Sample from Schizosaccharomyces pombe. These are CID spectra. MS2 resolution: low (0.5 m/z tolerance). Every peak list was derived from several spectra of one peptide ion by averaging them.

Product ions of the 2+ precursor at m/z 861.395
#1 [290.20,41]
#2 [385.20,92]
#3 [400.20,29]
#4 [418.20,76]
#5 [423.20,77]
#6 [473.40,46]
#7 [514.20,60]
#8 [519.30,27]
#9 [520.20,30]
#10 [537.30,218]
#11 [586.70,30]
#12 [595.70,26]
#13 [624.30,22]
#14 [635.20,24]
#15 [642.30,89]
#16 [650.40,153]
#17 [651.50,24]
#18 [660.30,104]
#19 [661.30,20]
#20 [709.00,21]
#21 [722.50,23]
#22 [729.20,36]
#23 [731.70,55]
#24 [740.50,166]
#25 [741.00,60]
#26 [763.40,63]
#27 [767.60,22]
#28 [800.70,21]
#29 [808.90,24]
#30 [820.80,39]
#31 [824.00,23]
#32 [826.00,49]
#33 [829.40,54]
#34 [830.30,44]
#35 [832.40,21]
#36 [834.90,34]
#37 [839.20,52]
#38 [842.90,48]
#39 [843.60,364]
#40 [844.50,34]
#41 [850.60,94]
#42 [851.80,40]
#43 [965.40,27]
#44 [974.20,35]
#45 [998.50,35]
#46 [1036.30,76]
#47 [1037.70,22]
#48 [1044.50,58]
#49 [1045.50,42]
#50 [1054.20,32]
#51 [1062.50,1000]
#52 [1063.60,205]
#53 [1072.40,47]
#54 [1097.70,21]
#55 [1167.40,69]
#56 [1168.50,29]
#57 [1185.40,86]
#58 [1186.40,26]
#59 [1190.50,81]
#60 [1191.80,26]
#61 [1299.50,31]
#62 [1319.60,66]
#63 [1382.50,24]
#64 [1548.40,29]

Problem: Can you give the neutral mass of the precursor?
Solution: Applying (m/z − 1.00728) × 2 yields 1720.775 Da.

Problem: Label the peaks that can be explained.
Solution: 385.20 (b3-H2O+), 423.20 (y3+), 514.20 (b4-H2O+), 519.30 (y4-H2O+), 520.20 (y4-NH3+), 537.30 (y4+), 642.30 (b5-H2O+), 650.40 (y5+), 651.50 (y5+ isotope), 660.30 (b5+), 661.30 (b5+ isotope), 729.20 (a6+), 740.50 (y12++), 763.40 (y6+), 832.40 (y7-H2O+), 850.60 (y7+), 965.40 (y8+), 1062.50 (y9+), 1063.60 (y9+ isotope), 1072.40 (b9+), 1167.40 (b10-H2O+), 1185.40 (b10+), 1186.40 (b10+ isotope), 1190.50 (y10+), 1299.50 (b11+), 1319.60 (y11+), 1382.50 (b12-H2O+)

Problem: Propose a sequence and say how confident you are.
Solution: {"EIC(cam)EQPDSLLNTM(ox)R": 0.99}